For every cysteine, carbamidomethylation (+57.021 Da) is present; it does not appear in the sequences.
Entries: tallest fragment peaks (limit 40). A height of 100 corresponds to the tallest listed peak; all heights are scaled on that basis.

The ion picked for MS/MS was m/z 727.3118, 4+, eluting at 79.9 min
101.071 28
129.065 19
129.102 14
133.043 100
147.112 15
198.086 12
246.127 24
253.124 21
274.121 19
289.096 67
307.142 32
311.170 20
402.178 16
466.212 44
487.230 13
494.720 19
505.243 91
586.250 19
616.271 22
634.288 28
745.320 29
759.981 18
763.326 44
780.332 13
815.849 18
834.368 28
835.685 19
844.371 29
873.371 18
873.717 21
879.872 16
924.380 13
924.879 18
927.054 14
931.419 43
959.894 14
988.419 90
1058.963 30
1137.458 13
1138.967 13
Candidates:
- GACLVECPSHREYQACGPAEEPTCK, 99%
Modified residues: only the fixed ones | Elemental formula: C118H184N36O42S4 | Calculated mass: 2905.2252 Da | Bonds covered: 16 of 24 | Protein match: Mucin-2 (MUC2, Q02817) | Observed mass: 2905.218 Da | Residues the ladder does not order: G1-A2, V5-E6, P8-Y13, P22-T23
Ion assignments:
147.112	y1
307.142	y2
505.243	y4
253.124	y4++
634.288	y5
763.326	y6
834.368	y7
931.419	y8
466.212	y8++
494.720	y9++
1058.963	y18++
1138.967	y19++
835.685	y21+++
873.371	y22+++
129.065	b2
289.096	b3
402.178	b4
780.332	b13++
844.371	b14++
879.872	b15++
959.894	b16++
988.419	b17++
129.102	y1-H2O
487.230	y4-H2O
616.271	y5-H2O
745.320	y6-H2O
101.071	a2
246.127	internal CL-CO
274.121	internal CL
133.043	Imm-C(cam)

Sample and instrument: Source organism: Homo sapiens. The sample: material: colorectal tissue, microdissected cells (FFPE); clinical group: normal mucosa. Precursors were fragmented using HCD.